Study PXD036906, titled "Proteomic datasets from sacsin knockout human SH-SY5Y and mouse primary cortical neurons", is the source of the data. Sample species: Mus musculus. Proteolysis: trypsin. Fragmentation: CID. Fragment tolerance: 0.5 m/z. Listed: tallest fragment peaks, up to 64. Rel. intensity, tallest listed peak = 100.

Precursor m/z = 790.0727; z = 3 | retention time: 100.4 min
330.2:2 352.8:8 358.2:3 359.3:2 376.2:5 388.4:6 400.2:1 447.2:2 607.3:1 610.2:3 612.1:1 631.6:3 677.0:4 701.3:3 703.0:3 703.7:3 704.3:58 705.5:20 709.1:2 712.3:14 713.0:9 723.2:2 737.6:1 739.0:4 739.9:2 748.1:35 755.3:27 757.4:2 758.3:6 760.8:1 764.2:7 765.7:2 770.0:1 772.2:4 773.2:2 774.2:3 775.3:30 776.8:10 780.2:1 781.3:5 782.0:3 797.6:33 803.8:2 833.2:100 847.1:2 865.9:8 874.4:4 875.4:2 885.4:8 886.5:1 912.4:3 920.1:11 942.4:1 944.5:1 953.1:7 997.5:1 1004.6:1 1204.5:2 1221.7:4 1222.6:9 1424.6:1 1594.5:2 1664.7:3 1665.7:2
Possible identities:
1. [TMT6plex]-ENLDALGSC[Carbamidomethyl]YAAVAPC[Carbamidomethyl]AK[TMT6plex] [99%]
Modified residues: a TMT 6/10/11-plex tag on the N-terminus, carbamidomethylation on C9, carbamidomethylation on C16 and a TMT 6/10/11-plex tag on K18
Elemental formula: C96[13C]8H168N24[15N]2O32S2
Calculated monoisotopic mass: 2367.1968 Da
Cleavages seen: 11 of 17
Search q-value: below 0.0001
Observed mass: 2367.196 Da
Assignments: y1 = 376.2 | y2 = 447.2 | y4 = 704.3 | y4 2+ = 352.8 | y5 = 775.3 | y5 2+ = 388.4 | y6 = 874.4 | b4 = 701.3 | b5 = 772.2 | b6 = 885.4 | b7 = 942.4 | b10 2+ = 677.0 | b11 2+ = 712.3 | b12 2+ = 748.1 | b13 2+ = 797.6 | b14 = 1664.7 | b14 2+ = 833.2 | y1-H2O = 358.2 | y5-NH3 = 758.3 | b5-NH3 = 755.3 | b12-H2O 2+ = 739.0 | y4 isotope = 705.5 | b5 isotope = 773.2 | y6 isotope = 875.4 | b6 isotope = 886.5 | b14 isotope = 1665.7